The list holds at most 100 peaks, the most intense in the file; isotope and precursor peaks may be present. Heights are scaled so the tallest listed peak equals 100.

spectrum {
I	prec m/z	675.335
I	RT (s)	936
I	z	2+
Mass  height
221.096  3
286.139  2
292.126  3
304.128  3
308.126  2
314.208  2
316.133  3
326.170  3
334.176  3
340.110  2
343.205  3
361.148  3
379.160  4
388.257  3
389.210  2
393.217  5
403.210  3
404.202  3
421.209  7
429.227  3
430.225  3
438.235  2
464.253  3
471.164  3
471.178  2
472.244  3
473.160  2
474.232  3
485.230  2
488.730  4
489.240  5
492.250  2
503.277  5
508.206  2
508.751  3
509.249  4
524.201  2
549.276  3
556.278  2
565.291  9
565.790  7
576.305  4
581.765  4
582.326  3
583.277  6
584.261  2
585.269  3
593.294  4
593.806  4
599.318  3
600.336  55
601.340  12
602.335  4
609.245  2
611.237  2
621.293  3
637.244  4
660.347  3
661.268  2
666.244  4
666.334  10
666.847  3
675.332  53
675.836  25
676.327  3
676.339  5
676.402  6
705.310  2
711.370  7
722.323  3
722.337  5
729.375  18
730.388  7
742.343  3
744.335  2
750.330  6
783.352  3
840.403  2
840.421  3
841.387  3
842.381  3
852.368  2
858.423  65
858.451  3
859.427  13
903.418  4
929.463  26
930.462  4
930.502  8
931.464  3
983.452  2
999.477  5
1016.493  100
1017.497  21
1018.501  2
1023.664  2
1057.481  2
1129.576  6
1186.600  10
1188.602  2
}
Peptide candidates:
1) YGISAEEPDIQK: 99%
PTMs: none; Calculated monoisotopic mass: 1348.6511 Da; Share of listed intensity explained: 74%; Backbone bonds with an ion: 9 of 11; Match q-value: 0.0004; Measured neutral mass: 1348.655 Da; Stretches of unproven order: I10-K12
Peaks accounted for:
mz,ion
221.096,b2
326.170,PDI internal
334.176,b3
388.257,y3
393.217,a4
421.209,b4
464.253,a5
474.232,b5-18
492.250,b5
503.277,y4
508.751,y9^2+
565.291,y10^2+
565.790,y10^2+ iso1
582.326,y5-18
593.294,a6
593.806,y11^2+
600.336,y5
601.340,y5 iso1
621.293,b6
666.334,precursor-18^2+
675.332,precursor^2+
675.836,precursor^2+ iso1
676.339,precursor^2+ iso2
711.370,y6-18
722.337,a7
729.375,y6
750.330,b7
840.403,y7-18
841.387,y7-17
858.423,y7
859.427,y7 iso1
929.463,y8
930.462,y8 iso1
931.464,y8 iso2
999.477,y9-17
1016.493,y9
1017.497,y9 iso1
1018.501,y9 iso2
1057.481,b10-18
1129.576,y10
1186.600,y11

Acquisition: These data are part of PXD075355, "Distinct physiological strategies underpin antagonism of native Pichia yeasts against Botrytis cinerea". The study covers Pichia kudriavzevii and Pichia kluyveri. Recorded for this sample: material: cells from culture; treatment: mono-culture. Proteins were subjected to digestion with trypsin. These spectra were measured on timsTOF Pro.